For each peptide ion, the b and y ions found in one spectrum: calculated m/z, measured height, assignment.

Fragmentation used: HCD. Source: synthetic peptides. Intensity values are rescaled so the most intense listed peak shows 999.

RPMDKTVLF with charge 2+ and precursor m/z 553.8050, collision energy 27
166.086 867 y1
279.170 555 y2
365.189 253 b6 2+
414.723 257 b7 2+
471.265 264 b8 2+
828.440 999 b7
941.524 320 b8

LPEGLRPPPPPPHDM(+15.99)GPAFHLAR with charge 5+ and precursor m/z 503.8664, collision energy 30
175.119 90 y1
211.144 185 b2
246.156 109 y2
248.653 179 y4 2+
322.187 35 y5 2+
359.240 329 y3
406.232 38 y7 2+
430.753 45 b8 2+
434.743 108 y8 2+
479.279 74 b9 2+
487.907 99 y13 3+
496.299 197 y4
508.261 41 y9 2+
520.258 119 y14 3+
552.609 72 y15 3+
565.774 164 y10 2+
584.959 45 y16 3+
601.307 999 b17 3+
617.310 90 y17 3+
634.304 244 y11 2+
643.367 93 y5
682.830 435 y12 2+
726.046 250 y20 3+
731.356 455 y13 2+
769.060 219 y21 3+
779.883 243 y14 2+
811.457 129 y7
828.409 88 y15 2+
868.479 114 y8

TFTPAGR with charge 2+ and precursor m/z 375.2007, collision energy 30
175.119 245 y1
200.619 306 y4 2+
232.140 53 y2
249.123 394 b2
303.178 122 y3
400.230 999 y4
501.278 666 y5
648.346 79 y6

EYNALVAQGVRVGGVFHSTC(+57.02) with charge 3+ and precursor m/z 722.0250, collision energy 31
179.048 376 y1
293.113 103 b2
407.156 229 b3
478.193 82 b4
504.187 222 y4
591.277 193 b5
638.317 225 y12 2+
702.346 80 y13 2+
737.865 824 y14 2+
787.399 999 y15 2+
843.941 582 y16 2+
879.459 323 y17 2+
936.481 370 y18 2+

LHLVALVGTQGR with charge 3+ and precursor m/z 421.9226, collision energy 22
175.119 11 y1
180.603 11 y3 2+
231.127 31 y4 2+
232.140 60 y2
251.150 62 b2
259.638 46 y5 2+
267.674 8 b5 2+
309.172 82 y6 2+
324.216 31 b6 2+
360.199 138 y3
364.234 46 b3
365.714 7 y7 2+
373.750 30 b7 2+
402.261 8 b8 2+
452.784 7 b9 2+
461.247 147 y4
463.303 46 b4
518.268 999 y5
534.340 436 b5
545.324 3 b11 2+
617.337 152 y6
647.424 887 b6
730.421 7 y7
746.492 68 b7
801.458 2 y8
803.514 27 b8
904.561 3 b9

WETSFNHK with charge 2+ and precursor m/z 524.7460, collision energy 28
147.113 105 y1
284.172 100 y2
316.129 367 b2
367.185 45 y6 2+
398.215 87 y3
417.177 57 b3
431.706 29 y7 2+
504.209 8 b4
545.283 96 y4
632.315 192 y5
733.363 999 y6
862.405 344 y7
902.379 38 b7

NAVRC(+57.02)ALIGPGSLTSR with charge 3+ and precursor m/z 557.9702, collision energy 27
175.119 72 y1
186.087 39 b2
285.156 16 b3
336.666 99 b6 2+
359.198 817 y7 2+
363.199 102 y3
387.709 530 y8 2+
393.208 127 b7 2+
444.251 74 y9 2+
449.750 52 b8 2+
476.283 101 y4
478.261 67 b9 2+
526.787 19 b10 2+
555.298 23 b11 2+
563.315 131 y5
601.287 15 b5
620.336 313 y6
672.325 240 b6
694.377 59 y13 2+
705.880 51 b14 2+
717.389 744 y7
743.912 103 y14 2+
774.410 999 y8
785.409 821 b7
887.495 205 y9
898.493 500 b8
955.514 393 b9

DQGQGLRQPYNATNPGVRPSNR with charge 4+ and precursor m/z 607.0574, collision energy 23
175.119 6 y1
244.093 294 b2
301.114 51 b3
378.193 9 b7 2+
428.225 11 y12 3+
429.173 47 b4
441.749 15 y8 2+
442.223 52 b8 2+
473.247 6 y4
486.194 10 b5
490.749 19 b9 2+
498.770 15 y9 2+
514.931 107 y14 3+
549.294 78 y10 2+
557.617 9 y15 3+
572.281 49 b10 2+
584.813 119 y11 2+
599.278 36 b6
609.650 151 y16 3+
629.302 18 b11 2+
641.834 344 y12 2+
647.345 64 y17 3+
664.821 19 b12 2+
666.352 467 y18 3+
709.039 145 y19 3+
723.366 69 y13 2+
728.046 999 y20 3+
755.379 15 b7
771.892 83 y14 2+
835.922 11 y15 2+
883.438 40 b8

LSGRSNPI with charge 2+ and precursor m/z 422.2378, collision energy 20
132.102 297 y1
201.123 178 b2
229.155 707 y2
308.164 88 b6 2+
343.198 105 y3
356.690 380 b7 2+
365.696 46 y7 2+
430.230 11 y4
501.278 31 b5
586.331 15 y5
615.321 999 b6
643.352 434 y6
730.384 589 y7

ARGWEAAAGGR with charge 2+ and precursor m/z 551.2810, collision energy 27
175.119 215 y1
228.146 324 b2
232.140 25 y2
289.162 38 y3
360.199 127 y4
431.236 108 y5
471.246 29 b4
502.273 601 y6
515.763 85 y10 2+
600.289 358 b5
631.316 207 y7
671.326 125 b6
742.363 240 b7
813.400 246 b8
817.395 107 y8
870.422 107 b9
874.417 999 y9
927.443 218 b10

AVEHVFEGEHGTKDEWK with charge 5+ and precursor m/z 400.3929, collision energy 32
147.113 872 y1
171.113 236 b2
333.192 999 y2
353.182 39 y5 2+
396.188 87 y10 3+
403.706 25 y6 2+
432.217 141 y7 2+
462.235 252 y3
488.225 43 y12 3+
500.746 569 y8 2+
521.248 91 y13 3+
565.267 44 y9 2+
566.934 76 y14 3+
577.262 363 y4
593.778 456 y10 2+
609.948 31 y15 3+
658.299 334 y11 2+
705.357 97 y5
731.833 393 y12 2+
781.368 105 y13 2+
806.404 91 y6
863.426 385 y7
1000.485 63 y8
1186.549 42 y10

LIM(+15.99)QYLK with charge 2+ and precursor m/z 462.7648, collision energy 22
147.113 97 y1
227.175 274 b2
260.197 35 y2
349.681 46 y5 2+
374.211 61 b3
406.223 163 y6 2+
423.260 29 y3
502.269 14 b4
551.319 98 y4
665.333 49 b5
698.354 999 y5
778.417 39 b6
811.438 159 y6

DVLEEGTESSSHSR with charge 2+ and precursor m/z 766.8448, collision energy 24
175.119 48 y1
215.103 419 b2
262.151 146 y2
328.187 351 b3
399.210 81 y3
457.229 318 b4
474.212 28 y9 2+
486.242 117 y4
538.734 139 y10 2+
573.274 156 y5
586.272 199 b5
603.255 408 y11 2+
643.293 62 b6
659.797 999 y12 2+
660.306 916 y6
709.331 122 y13 2+
744.341 95 b7
789.349 265 y7
873.384 62 b8
890.396 220 y8
947.418 854 y9
960.416 35 b9
1047.448 12 b10
1076.460 660 y10
1205.503 463 y11
1271.539 66 b12
1318.587 109 y12
1358.571 35 b13